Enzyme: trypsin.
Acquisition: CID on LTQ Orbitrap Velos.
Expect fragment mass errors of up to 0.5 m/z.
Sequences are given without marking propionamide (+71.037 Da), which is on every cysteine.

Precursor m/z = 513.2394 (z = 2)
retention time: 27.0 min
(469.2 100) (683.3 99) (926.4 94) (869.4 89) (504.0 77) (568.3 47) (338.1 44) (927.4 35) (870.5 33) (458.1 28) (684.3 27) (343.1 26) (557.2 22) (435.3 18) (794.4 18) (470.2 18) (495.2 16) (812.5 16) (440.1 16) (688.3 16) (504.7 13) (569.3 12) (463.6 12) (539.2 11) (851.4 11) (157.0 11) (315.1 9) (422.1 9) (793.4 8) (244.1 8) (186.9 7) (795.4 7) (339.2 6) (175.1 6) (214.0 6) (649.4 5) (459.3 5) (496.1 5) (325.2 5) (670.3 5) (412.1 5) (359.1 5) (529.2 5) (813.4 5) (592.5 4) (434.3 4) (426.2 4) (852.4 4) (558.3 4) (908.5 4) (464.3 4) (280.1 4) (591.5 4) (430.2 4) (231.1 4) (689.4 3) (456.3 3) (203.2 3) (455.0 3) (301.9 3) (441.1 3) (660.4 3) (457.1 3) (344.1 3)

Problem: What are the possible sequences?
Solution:
1. VGGEDVMYR (confident, 99%)

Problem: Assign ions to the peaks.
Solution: y1 = 175.1 | y2 = 338.1 | y3 = 469.2 | y4 = 568.3 | y5 = 683.3 | y6 = 812.5 | y7 = 869.4 | y7^2 = 435.3 | y8 = 926.4 | y8^2 = 463.6 | b2 = 157.0 | b3 = 214.0 | b4 = 343.1 | b5 = 458.1 | b6 = 557.2 | b7 = 688.3 | b8 = 851.4 | y6-H2O = 794.4 | y8-H2O = 908.5 | b4-H2O = 325.2 | b5-H2O = 440.1 | b6-H2O = 539.2 | b7-H2O = 670.3 | a4 = 315.1 | a5 = 430.2 | a6 = 529.2 | prec-H2O^2 = 504.0 | b5-H2O+i = 441.1 | b5+i = 459.3 | y3+i = 470.2 | b6+i = 558.3 | y4+i = 569.3 | y5+i = 684.3 | b7+i = 689.4 | y6+i = 813.4 | y7+i = 870.5 | y8+i = 927.4